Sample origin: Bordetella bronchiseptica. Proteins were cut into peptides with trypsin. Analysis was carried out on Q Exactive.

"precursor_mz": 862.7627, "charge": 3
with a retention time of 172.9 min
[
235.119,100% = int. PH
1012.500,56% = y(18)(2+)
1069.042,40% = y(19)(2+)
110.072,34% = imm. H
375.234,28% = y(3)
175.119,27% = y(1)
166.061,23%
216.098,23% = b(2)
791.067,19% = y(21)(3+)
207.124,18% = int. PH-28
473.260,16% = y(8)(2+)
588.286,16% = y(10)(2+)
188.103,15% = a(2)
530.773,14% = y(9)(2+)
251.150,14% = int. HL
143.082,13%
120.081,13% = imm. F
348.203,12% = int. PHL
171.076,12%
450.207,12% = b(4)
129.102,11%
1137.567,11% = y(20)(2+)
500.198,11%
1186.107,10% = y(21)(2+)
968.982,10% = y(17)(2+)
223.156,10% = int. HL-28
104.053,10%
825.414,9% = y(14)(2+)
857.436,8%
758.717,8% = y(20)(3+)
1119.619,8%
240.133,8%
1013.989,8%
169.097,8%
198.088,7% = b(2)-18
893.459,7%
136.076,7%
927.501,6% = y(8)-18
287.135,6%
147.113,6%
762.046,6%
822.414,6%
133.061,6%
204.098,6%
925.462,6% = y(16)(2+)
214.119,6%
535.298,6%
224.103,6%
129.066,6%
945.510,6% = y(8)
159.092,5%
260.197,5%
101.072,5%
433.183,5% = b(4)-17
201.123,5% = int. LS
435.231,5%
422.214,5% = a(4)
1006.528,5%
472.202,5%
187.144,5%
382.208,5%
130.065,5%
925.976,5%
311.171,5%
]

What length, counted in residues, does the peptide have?
Peptide length = 23 residues.

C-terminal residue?
R = arginine.

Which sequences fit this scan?
NTPHLSSTVFIVDDDEAVRDSLR - 99%